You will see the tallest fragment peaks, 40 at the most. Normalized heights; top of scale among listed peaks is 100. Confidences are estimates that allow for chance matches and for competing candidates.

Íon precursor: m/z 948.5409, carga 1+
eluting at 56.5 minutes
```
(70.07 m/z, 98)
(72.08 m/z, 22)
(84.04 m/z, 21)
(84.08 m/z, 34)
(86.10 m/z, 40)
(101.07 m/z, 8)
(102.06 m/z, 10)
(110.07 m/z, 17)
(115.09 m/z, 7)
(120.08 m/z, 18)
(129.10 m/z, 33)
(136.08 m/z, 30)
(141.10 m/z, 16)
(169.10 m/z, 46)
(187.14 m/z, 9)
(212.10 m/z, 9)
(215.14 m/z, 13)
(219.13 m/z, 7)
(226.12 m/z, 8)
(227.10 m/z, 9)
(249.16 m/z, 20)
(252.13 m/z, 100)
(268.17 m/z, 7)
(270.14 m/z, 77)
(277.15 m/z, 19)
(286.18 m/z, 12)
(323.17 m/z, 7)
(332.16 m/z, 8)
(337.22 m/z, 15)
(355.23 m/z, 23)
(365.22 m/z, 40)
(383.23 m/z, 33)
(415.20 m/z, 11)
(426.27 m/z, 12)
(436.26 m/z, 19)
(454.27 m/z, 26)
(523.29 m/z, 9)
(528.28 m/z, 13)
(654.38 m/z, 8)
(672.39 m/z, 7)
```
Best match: IYPATIASI
Match confidence: 0.90
Other candidates: n/a
Mods: none | Molecular formula: C45H73N9O13 | Theoretical neutral mass: 947.5328 Da | Matched intensity: 55% | Bond coverage: 2 of 8 | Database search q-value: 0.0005 | Protein's organism: Homo sapiens | Precursor neutral mass: 947.534 Da
Ion assignments:
ion	m/z
imm(P)	70.07
imm(L/I)	86.10
imm(Y)	136.08
y2	219.13
a2	249.16
int. PAT-H2O	252.13
int. ATI-H2O	268.17
int. PAT	270.14
b2	277.15
int. ATI	286.18
int. YPA	332.16
int. PATI	383.23
int. PATIA	454.27
b5-H2O	528.28
y7-H2O	654.38
y7	672.39

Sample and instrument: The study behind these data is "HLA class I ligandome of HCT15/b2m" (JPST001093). The sample derives from Homo sapiens. The workflow contained no protease digestion step. The spectra were recorded on Q Exactive.